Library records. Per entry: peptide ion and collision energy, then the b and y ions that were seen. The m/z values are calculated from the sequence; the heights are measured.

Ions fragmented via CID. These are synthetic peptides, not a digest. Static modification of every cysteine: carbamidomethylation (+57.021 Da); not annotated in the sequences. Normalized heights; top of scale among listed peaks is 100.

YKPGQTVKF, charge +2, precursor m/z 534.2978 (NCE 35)
BEGIN PEAKS
  166.09=2% [y1]
  292.17=29% [b2]
  294.18=3% [y2]
  389.22=5% [b3]
  393.25=1% [y3]
  451.76=12% [b8(2+)]
  452.77=4% [y8(2+)]
  494.30=1% [y4]
  679.38=1% [y6]
  774.41=7% [b7]
  776.43=100% [y7]
  902.51=3% [b8]
END PEAKS

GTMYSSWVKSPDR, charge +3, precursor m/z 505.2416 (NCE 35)
BEGIN PEAKS
  159.08=3% [b2]
  175.12=1% [y1]
  290.12=2% [b3]
  301.67=3% [y5(2+)]
  351.20=1% [y6(2+)]
  387.20=2% [y3]
  444.24=2% [y7(2+)]
  453.18=53% [b4]
  474.23=5% [y4]
  487.76=10% [y8(2+)]
  531.27=20% [y9(2+)]
  564.26=1% [b10(2+)]
  602.33=7% [y5]
  612.80=89% [y10(2+)]
  670.30=2% [b12(2+)]
  678.32=100% [y11(2+)]
  701.39=1% [y6]
END PEAKS

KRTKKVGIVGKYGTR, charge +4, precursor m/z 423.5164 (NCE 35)
BEGIN PEAKS
  175.12=13% [y1]
  248.63=27% [y4(2+)]
  276.17=7% [y2]
  304.54=13% [b8(3+)]
  312.68=33% [y5(2+)]
  321.72=27% [b5(2+)]
  333.19=73% [y3]
  341.19=33% [y6(2+)]
  350.54=20% [y10(3+)]
  371.26=27% [b6(2+)]
  386.25=20% [b3]
  390.72=40% [y7(2+)]
  393.24=47% [y11(3+)]
  399.27=13% [b11(3+)]
  399.77=27% [b7(2+)]
  447.26=33% [y8(2+)]
  453.63=33% [b12(3+)]
  456.31=20% [b8(2+)]
  472.63=13% [b13(3+)]
  475.77=60% [y9(2+)]
  496.25=100% [y4]
  505.85=60% [b9(2+)]
  514.35=40% [b4]
  521.65=27% [y14(3+)]
  525.31=93% [y10(2+)]
  534.36=80% [b10(2+)]
  589.36=33% [y11(2+)]
  598.40=80% [b11(2+)]
  681.37=20% [y6]
END PEAKS

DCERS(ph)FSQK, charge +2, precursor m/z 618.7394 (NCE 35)
BEGIN PEAKS
  275.17=2% [y2]
  276.06=1% [b2]
  362.20=10% [y3]
  405.11=3% [b3]
  438.14=2% [b6(2+)]
  481.21=4% [y7(2+)]
  509.27=12% [y4]
  545.69=3% [b8(2+)]
  561.21=100% [b4]
  676.27=2% [y5]
  728.21=2% [b5]
  832.37=4% [y6]
  961.41=2% [y7]
  962.31=2% [b7]
  1090.37=7% [b8]
END PEAKS

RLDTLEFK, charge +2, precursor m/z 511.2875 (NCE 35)
BEGIN PEAKS
  147.11=2% [y1]
  294.18=55% [y2]
  385.22=16% [b3]
  423.22=2% [y3]
  486.27=3% [b4]
  599.35=11% [b5]
  637.36=13% [y5]
  728.39=100% [b6]
  752.38=1% [y6]
  865.47=2% [y7]
  875.46=23% [b7]
END PEAKS

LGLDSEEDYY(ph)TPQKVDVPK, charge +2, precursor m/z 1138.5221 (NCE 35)
BEGIN PEAKS
  343.23=9% [y3]
  399.22=3% [b4]
  458.26=8% [y4]
  486.26=2% [b5]
  506.30=1% [y9(2+)]
  557.33=9% [y5]
  615.30=3% [b6]
  627.81=3% [y10(2+)]
  685.42=11% [y6]
  709.34=2% [y11(2+)]
  744.34=6% [b7]
  813.48=5% [y7]
  859.37=17% [b8]
  860.36=6% [b14(2+)]
  895.90=4% [y14(2+)]
  910.54=100% [y8]
  939.41=45% [y15(2+)]
  967.41=11% [b16(2+)]
  996.93=10% [y16(2+)]
  1011.58=26% [y9]
  1016.94=13% [b17(2+)]
  1022.43=4% [b9]
  1053.47=12% [y17(2+)]
  1065.47=25% [b18(2+)]
  1081.98=14% [y18(2+)]
  1254.61=3% [y10]
  1265.46=13% [b10]
  1366.51=32% [b11]
  1417.68=26% [y11]
  1463.56=3% [b12]
  1532.70=11% [y12]
  1591.62=5% [b13]
  1661.75=6% [y13]
  1719.71=5% [b14]
  1790.79=2% [y14]
  1818.78=5% [b15]
  1877.82=2% [y15]
  1933.81=36% [b16]
END PEAKS

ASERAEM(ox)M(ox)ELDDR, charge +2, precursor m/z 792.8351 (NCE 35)
BEGIN PEAKS
  290.15=100% [y2]
  405.17=4% [y3]
  444.22=4% [b4]
  515.26=2% [b5]
  518.26=16% [y4]
  534.21=1% [b9(2+)]
  644.30=26% [b6]
  647.30=3% [y5]
  648.27=2% [b11(2+)]
  649.28=15% [y10(2+)]
  705.78=1% [b12(2+)]
  713.80=3% [y11(2+)]
  757.32=3% [y12(2+)]
  938.37=3% [b8]
  941.37=11% [y7]
  1067.41=12% [b9]
  1070.41=2% [y8]
  1141.45=4% [y9]
  1180.50=6% [b10]
  1295.52=94% [b11]
  1297.55=3% [y10]
  1410.55=40% [b12]
END PEAKS

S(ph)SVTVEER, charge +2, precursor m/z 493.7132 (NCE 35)
BEGIN PEAKS
  175.12=8% [y1]
  255.04=3% [b2]
  304.16=18% [y2]
  354.11=65% [b3]
  366.70=2% [y6(2+)]
  410.21=50% [y7(2+)]
  433.20=73% [y3]
  455.15=26% [b4]
  532.27=32% [y4]
  554.22=26% [b5]
  633.32=100% [y5]
  683.26=10% [b6]
  732.39=8% [y6]
  812.31=3% [b7]
  819.42=76% [y7]
END PEAKS

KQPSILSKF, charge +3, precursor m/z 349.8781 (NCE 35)
BEGIN PEAKS
  166.09=12% [y1]
  221.13=14% [b4(2+)]
  247.65=71% [y4(2+)]
  277.67=16% [b5(2+)]
  294.18=2% [y2]
  304.19=15% [y5(2+)]
  334.21=40% [b6(2+)]
  377.73=4% [b7(2+)]
  381.21=66% [y3]
  396.24=2% [y7(2+)]
  441.25=34% [b4]
  441.77=11% [b8(2+)]
  494.30=100% [y4]
  554.33=64% [b5]
  607.38=5% [y5]
END PEAKS

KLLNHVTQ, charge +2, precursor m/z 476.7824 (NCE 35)
BEGIN PEAKS
  147.08=29% [y1]
  235.16=2% [b4(2+)]
  242.19=6% [b2]
  248.12=82% [y2]
  303.69=4% [b5(2+)]
  347.19=12% [y3]
  353.22=8% [b6(2+)]
  355.27=16% [b3]
  403.75=67% [b7(2+)]
  412.73=10% [y7(2+)]
  469.31=43% [b4]
  484.25=14% [y4]
  598.29=24% [y5]
  606.37=25% [b5]
  705.44=100% [b6]
  711.38=33% [y6]
  806.49=90% [b7]
  824.46=39% [y7]
END PEAKS

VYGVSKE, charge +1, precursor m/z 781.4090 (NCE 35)
BEGIN PEAKS
  263.14=21% [b2]
  276.16=15% [y2]
  320.16=84% [b3]
  363.19=100% [y3]
  419.23=59% [b4]
  462.26=17% [y4]
  506.26=41% [b5]
  519.28=96% [y5]
  634.36=76% [b6]
  682.34=19% [y6]
END PEAKS

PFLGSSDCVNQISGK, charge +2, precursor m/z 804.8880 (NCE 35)
BEGIN PEAKS
  245.13=21% [b2]
  291.17=32% [y3]
  358.21=19% [b3]
  373.21=1% [y7(2+)]
  404.25=20% [y4]
  415.23=10% [b4]
  453.23=1% [y8(2+)]
  502.27=11% [b5]
  510.74=2% [y9(2+)]
  532.31=14% [y5]
  554.26=2% [y10(2+)]
  589.30=5% [b6]
  597.77=3% [y11(2+)]
  626.29=3% [y12(2+)]
  646.35=51% [y6]
  682.83=60% [y13(2+)]
  704.33=38% [b7]
  745.42=20% [y7]
  756.36=13% [y14(2+)]
  864.36=5% [b8]
  905.45=55% [y8]
  963.42=16% [b9]
  1020.48=37% [y9]
  1077.47=9% [b10]
  1107.51=52% [y10]
  1194.54=29% [y11]
  1205.53=14% [b11]
  1251.56=100% [y12]
  1318.61=28% [b12]
  1364.65=50% [y13]
  1405.64=10% [b13]
  1462.66=4% [b14]
  1511.72=3% [y14]
END PEAKS